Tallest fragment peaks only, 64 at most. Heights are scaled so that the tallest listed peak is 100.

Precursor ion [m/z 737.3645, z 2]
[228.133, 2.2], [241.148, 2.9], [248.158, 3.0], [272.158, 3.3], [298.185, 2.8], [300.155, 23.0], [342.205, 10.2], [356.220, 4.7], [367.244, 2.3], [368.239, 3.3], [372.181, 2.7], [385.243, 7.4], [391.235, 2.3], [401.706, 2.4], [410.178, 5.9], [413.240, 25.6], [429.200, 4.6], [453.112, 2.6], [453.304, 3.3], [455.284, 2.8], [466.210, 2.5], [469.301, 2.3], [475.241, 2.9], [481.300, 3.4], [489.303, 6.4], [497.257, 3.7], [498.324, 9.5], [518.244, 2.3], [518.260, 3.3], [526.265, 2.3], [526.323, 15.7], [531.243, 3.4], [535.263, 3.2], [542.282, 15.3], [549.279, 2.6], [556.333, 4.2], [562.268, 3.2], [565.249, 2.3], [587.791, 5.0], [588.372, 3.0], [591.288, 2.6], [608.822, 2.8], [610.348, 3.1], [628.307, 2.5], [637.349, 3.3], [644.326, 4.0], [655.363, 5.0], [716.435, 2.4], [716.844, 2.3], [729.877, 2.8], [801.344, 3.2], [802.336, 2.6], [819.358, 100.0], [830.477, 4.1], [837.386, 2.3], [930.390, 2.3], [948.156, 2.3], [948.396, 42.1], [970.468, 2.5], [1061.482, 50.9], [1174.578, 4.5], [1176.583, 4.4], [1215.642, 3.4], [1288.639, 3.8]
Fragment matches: 272.16 a3; 300.16 b3; 342.21 internal-DLL; 356.22 internal-LLE; 385.24 a4; 410.18 y6^2; 413.24 b4; 455.28 internal-DLLL; 469.30 internal-LLLE; 475.24 y3; 498.32 a5; 526.32 b5; 531.24 y8^2; 562.27 y4; 587.79 y9^2; 637.35 b6-H2O; 644.33 y10^2; 655.36 b6; 801.34 y6-H2O; 802.34 y6-NH3; 819.36 y6; 930.39 y7-H2O; 948.40 y7; 1061.48 y8; 1174.58 y9
Likeliest peptide: ADLLLEPC(+57.02)SHYR - 0.99
Elemental formula: C64H100N18O20S
Monoisotopic mass: 1472.7082 Da
Mass error: +4.2 ppm
Explained intensity: 72%
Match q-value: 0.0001

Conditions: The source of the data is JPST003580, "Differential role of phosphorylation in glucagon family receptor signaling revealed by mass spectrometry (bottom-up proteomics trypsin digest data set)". Organism: Homo sapiens. Digestion was done with trypsin.